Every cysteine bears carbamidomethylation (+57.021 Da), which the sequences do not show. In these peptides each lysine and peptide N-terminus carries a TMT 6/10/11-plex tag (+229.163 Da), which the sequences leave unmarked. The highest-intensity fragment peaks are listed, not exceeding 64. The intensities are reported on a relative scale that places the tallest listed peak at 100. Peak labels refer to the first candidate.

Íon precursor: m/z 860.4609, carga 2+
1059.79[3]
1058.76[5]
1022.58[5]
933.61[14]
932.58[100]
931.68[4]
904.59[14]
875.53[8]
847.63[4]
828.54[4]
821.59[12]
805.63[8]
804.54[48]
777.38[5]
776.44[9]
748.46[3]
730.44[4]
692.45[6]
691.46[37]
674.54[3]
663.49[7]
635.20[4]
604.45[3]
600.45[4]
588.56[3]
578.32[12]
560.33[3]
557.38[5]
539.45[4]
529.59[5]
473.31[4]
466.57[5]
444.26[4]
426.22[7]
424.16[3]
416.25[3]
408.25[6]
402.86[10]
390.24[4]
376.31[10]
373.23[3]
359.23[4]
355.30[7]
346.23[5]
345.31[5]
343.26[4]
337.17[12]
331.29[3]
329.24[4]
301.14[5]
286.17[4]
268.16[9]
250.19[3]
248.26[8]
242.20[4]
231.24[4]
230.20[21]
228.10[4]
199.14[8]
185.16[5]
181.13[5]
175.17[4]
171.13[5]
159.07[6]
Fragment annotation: y(3) = 345.31 | a(2) = 390.24 | y(4) = 416.25 | b(3)-H2O = 560.33 | b(3) = 578.32 | a(4) = 663.49 | y(7) or b(4) = 691.46 | a(5) = 776.44 | b(5) = 804.54 | b(5) isotope = 805.63 | a(6) = 904.59 | b(6) = 932.58 | b(6) isotope = 933.61
Peptide candidates:
1. STCLLQPTSSALVN	long shot
2. AAMAVGGAGGSRVSSGR	long shot
Observed mass: 1718.907 Da

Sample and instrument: Sampled organism(s): Homo sapiens. Digestion was done with trypsin. For these measurements the instrument was Orbitrap Fusion and fragmentation was done by HCD. Fragments were measured at unit resolution, so match them within 0.5 m/z.